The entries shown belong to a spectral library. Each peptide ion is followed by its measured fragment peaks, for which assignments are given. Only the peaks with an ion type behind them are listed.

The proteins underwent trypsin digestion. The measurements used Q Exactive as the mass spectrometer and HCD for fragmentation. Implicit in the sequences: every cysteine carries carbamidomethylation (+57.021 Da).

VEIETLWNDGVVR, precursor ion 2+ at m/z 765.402
159.091 19 <immonium W>
175.118 23 <y1>
187.144 7 <internal TL-28>
197.128 6 <internal TL-18>
201.123 47 <a2>
215.138 19 <internal TL>
225.123 6 <internal EI-18>
229.118 100 <b2>
243.133 22 <internal EI>
257.160 4 <y2-17>
274.187 6 <y2>
326.171 15 <internal IET-18>
342.201 20 <b3>
344.182 9 <internal IET>
372.176 4 <internal EIE>
430.276 52 <y4>
443.247 6 <a4>
471.242 5 <b4>
545.305 13 <y5>
554.280 8 <b5-18>
659.347 39 <y6>
845.425 95 <y7>
958.510 33 <y8>
1059.556 54 <y9>
1170.579 8 <y10-18>
1188.600 39 <y10>
1301.678 20 <y11>
Match confidence: firm, 99%

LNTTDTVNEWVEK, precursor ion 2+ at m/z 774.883
129.102 19 <y1-18>
130.086 17 <y1-17>
147.113 26 <y1>
159.092 16 <immonium W>
173.129 9 <internal TV-28>
183.113 40 <internal TV-18>
200.140 19 <a2>
201.123 13 <internal TV>
211.108 30 <b2-17>
216.097 18 <internal NT>
228.134 100 <b2>
229.117 10 <internal VE>
258.143 26 <y2-18>
276.155 24 <y2>
311.169 11 <b3-18>
329.184 18 <b3>
375.225 25 <y3>
430.171 11 <internal NEW>
529.238 12 <internal VNEW>
561.302 35 <y4>
690.341 12 <y5>
787.357 7 <y6-17>
804.385 41 <y6>
903.453 18 <y7>
1004.505 28 <y8>
1102.527 9 <y9-17>
1119.535 41 <y9>
1220.579 25 <y10>
1321.620 28 <y11>
Match confidence: firm, 99%

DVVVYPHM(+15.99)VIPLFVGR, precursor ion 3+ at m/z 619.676
110.071 10 <immonium H>
120.081 4 <immonium F>
136.075 11 <immonium Y>
171.149 12 <internal VV-28>
175.119 9 <y1>
183.149 5 <internal IP-28>
187.107 100 <a2>
199.144 12 <internal VV>
207.124 6 <internal PH-28>
211.143 4 <internal IP>
215.102 52 <b2>
235.119 26 <internal PH>
314.171 19 <b3>
382.154 7 <internal PHM(+15.99)>
478.276 10 <y4>
481.221 10 <internal PHM(+15.99)V>
560.833 16 <y10-64^2>
591.357 4 <y5>
592.833 24 <y10^2>
594.310 6 <internal PHM(+15.99)VI>
609.361 9 <y11-64^2>
641.359 22 <y11^2>
688.413 65 <y6>
801.498 13 <y7>
900.566 17 <y8>
983.603 18 <y9-64>
1047.598 11 <y9>
1120.665 4 <y10-64>
1217.714 5 <y11-64>
Match confidence: firm, 99%